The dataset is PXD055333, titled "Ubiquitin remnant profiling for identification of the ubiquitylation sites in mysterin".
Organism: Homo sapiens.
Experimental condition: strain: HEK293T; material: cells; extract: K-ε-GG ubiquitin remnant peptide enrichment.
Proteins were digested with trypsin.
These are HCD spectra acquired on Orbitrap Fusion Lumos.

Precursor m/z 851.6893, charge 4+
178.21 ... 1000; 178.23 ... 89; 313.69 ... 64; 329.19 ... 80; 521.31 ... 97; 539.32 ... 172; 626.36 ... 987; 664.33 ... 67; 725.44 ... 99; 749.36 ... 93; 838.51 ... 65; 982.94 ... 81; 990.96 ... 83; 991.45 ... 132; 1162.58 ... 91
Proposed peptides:
1) VGAPTIPDSC[Carbamidomethyl]LPLGMSQEDNQLK[GG]LVPVTPGR: tentative
Neutral mass: 3402.728 Da
Peaks accounted for: 329.19 -> y(3), 626.36 -> y(6), 313.69 -> y(6)(2+), 725.44 -> y(7), 838.51 -> y(8), 539.32 -> b(6), 521.31 -> b(6)-H2O